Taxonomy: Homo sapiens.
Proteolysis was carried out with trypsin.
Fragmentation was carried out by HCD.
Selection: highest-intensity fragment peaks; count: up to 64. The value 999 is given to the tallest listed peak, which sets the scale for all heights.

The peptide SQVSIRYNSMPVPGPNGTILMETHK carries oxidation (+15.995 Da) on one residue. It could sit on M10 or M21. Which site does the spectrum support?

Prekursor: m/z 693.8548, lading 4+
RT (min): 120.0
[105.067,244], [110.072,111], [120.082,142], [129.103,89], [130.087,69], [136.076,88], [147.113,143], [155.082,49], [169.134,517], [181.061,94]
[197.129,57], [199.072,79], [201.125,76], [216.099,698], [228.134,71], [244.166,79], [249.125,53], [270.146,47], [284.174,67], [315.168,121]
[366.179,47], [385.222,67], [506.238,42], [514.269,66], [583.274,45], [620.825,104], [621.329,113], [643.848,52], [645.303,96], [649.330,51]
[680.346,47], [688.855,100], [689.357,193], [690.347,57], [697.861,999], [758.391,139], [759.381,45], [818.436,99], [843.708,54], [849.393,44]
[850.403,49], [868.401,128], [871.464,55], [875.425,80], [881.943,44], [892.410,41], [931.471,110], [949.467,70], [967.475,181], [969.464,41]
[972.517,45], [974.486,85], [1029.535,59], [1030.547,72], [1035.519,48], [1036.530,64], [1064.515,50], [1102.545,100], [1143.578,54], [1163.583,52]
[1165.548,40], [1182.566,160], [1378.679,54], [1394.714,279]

The location is M10: SQVSIRYNSM[Oxidation]PVPGPNGTILMETHK. Checked against y13²⁺ at 697.861, b10 at 1182.566 and y13 at 1394.714: M10 fits, no fit for M21.

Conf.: 0.99
Fragment annotation: H immonium = 110.072, y1-H2O = 129.103, y1-NH3 = 130.087, Y immonium = 136.076, y1 = 147.113, int. PG = 155.082, int. PV-CO = 169.134, int. PV = 197.129, b2-NH3 = 199.072, int. SI = 201.125, b2 = 216.099, int. QV = 228.134, y4-NH3²⁺ = 249.125, y2 = 284.174, b3 = 315.168, int. PGPN = 366.179, y3 = 385.222, y4 = 514.269, b10-NH3²⁺ = 583.274, y11²⁺ = 620.825, y11²⁺ isotope = 621.329, y5 = 645.303, y12²⁺ = 649.330, y13-H2O²⁺ = 688.855, p-H2O⁴⁺ = 689.357, y13²⁺ = 697.861, y6 = 758.391, y7 = 871.464, b17-NH3²⁺ = 892.410, b8-NH3 = 931.471, y8 = 972.517, y9 = 1029.535, y9 isotope = 1030.547, b9 = 1035.519, y10 = 1143.578, b10-NH3 = 1165.548, b10 = 1182.566, b12 = 1378.679, y13 = 1394.714